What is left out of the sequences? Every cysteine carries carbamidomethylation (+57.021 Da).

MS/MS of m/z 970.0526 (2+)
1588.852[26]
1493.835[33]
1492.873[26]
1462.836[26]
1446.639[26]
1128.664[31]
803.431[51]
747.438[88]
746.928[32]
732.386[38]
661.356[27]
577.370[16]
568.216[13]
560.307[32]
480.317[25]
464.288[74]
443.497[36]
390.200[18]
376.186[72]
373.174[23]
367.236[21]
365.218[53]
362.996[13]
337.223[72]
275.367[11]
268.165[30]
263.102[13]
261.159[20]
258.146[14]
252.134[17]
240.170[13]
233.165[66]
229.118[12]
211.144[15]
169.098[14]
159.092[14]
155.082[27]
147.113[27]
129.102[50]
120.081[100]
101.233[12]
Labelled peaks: 120.081 [imm. F]; 464.288 [int PPGIV]; 376.186 [b(3)]; 233.165 [a(2)]; 365.218 [int PPGI]; 803.431 [y(8)]; 129.102 [y(1)-H2O]; 732.386 [y(7)]; 560.307 [y(5)]; 746.928 [y(15)^2]; 1128.664 [y(11)]; 268.165 [int PGI]; 661.356 [y(6)]; 155.082 [int PG]; 147.113 [y(1)]; 1492.873 [y(15)]; 480.317 [int PGIVL]; 373.174 [y(3)-NH3]; 367.236 [int PGIV]; 261.159 [b(2)]; 390.200 [y(3)]; 252.134 [int PPG]; 577.370 [int PPGIVL]; 169.098 [int AP]; 258.146 [y(2)-H2O]; 263.102 [int FD]
Shortlist:
- LFDAPPGIVLLAATGLNEK, 0.99
Modified residues: none; Monoisotopic mass: 1938.0826 Da; Mass error: +4.1 ppm; Bonds covered: 10 of 18; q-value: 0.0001; Order taken from the database: L1-F2, P5-I8, V9-L11, G15-L16, N17-E18

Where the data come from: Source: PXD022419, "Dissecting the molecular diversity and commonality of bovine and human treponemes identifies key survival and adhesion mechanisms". Experimental condition: material: cell pellet. The proteins underwent trypsin digestion. Mass spectrometer used: Q Exactive.